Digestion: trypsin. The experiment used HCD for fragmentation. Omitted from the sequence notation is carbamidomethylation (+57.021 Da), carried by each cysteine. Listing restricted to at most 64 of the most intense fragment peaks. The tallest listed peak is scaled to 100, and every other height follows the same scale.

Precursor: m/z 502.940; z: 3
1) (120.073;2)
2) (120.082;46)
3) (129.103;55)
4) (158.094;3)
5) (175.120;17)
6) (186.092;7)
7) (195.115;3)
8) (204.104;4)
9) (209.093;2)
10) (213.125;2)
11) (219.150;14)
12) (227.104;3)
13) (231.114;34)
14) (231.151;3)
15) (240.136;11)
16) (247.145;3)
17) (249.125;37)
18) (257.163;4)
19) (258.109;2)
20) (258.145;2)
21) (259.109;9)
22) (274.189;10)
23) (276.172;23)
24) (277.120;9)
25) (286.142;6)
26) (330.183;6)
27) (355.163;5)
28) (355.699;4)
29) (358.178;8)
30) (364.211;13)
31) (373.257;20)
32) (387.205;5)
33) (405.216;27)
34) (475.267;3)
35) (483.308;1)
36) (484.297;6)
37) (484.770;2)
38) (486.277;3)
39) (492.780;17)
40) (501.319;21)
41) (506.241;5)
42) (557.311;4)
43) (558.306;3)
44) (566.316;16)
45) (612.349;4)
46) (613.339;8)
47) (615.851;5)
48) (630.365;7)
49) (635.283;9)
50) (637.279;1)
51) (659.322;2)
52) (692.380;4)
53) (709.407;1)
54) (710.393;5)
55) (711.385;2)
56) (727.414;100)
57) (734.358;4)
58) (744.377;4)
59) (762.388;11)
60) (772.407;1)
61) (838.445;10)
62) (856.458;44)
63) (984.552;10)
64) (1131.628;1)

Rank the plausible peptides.
EFVFKEPQ(deam)QVVR
Match probability: 99%

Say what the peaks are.
y1 at 175.120 | y2 at 274.189 | y3 at 373.257 | y4 at 501.319 | y5 at 630.365 | y6 at 727.414 | y6²⁺ at 364.211 | y7 at 856.458 | y8 at 984.552 | y8²⁺ at 492.780 | y9 at 1131.628 | y9²⁺ at 566.316 | y10²⁺ at 615.851 | b2 at 277.120 | y1-NH3 at 158.094 | y2-NH3 at 257.163 | y4-H2O at 483.308 | y5-NH3 at 613.339 | y6-NH3 at 710.393 | y6-NH3²⁺ at 355.699 | y7-H2O at 838.445 | y9-H2O²⁺ at 557.311 | b2-H2O at 259.109 | b3-H2O at 358.178 | b6-H2O at 762.388 | a2 at 249.125 | internal EP-H2O at 209.093 | internal FV-CO at 219.150 | internal EP at 227.104 | internal KE-H2O at 240.136 | internal FV at 247.145 | internal Q(deam)Q at 258.109 | internal KE at 258.145 | internal FK at 276.172 | internal PQ(deam)Q at 355.163 | internal FKE-H2O at 387.205 | internal FKE at 405.216 | Imm-F at 120.082

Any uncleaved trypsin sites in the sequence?
1 found, after K5.

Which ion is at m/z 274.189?
m/z: 274.189 | Ion: y2 | Description: the last 2 residues (VR), charge 1+

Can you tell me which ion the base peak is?
The m/z 727.414 peak is y6, meaning the last 6 residues (PQQVVR), charge 1+.